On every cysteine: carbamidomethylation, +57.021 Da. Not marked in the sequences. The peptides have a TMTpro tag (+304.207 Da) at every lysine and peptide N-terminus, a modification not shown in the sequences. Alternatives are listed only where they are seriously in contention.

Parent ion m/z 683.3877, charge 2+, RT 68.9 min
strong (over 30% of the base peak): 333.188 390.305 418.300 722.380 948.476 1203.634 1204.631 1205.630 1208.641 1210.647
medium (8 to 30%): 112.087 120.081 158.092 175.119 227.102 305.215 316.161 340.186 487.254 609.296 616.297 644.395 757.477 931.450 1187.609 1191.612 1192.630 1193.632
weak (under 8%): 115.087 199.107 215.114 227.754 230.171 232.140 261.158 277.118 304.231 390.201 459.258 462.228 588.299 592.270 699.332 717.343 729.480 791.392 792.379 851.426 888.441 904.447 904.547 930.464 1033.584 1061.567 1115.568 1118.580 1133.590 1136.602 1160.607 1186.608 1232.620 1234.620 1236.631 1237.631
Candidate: LPELFETGR
Confidence: high, 99%
Mods: only the fixed ones; Molecular formula: C56[13C]7H101N13[15N]2O18; Theoretical neutral mass: 1364.7625 Da; Intensity explained: 55%; Backbone bonds with an ion: 8 of 8; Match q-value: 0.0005; Taxon: Homo sapiens; Stretches of unproven order: none
Fragment annotation: 112.087 = imm. R-NH3 | 120.081 = imm. F | 158.092 = y1-NH3 | 175.119 = y1 | 199.107 = int(PE-CO) | 215.114 = y2-NH3 | 227.102 = int(PE) | 232.140 = y2 | 261.158 = int(LF) | 277.118 = int(FE) | 305.215 = whole tag | 316.161 = y3-NH3 | 333.188 = y3 | 340.186 = int(PEL) | 390.201 = int(ELF) | 390.305 = a1 | 418.300 = b1 | 462.228 = y4 | 487.254 = int(PELF) | 592.270 = y5-NH3 | 609.296 = y5 | 616.297 = int(PELFE) | 644.395 = b3 | 717.343 = int(PELFET) | 722.380 = y6 | 729.480 = a4 | 757.477 = b4 | 851.426 = y7 | 904.547 = b5 | 930.464 = y8-H2O | 931.450 = y8-NH3 | 948.476 = y8 | 1033.584 = b6

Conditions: Source species: Homo sapiens. The peptides come from proteins digested with trypsin. Fragmentation: HCD.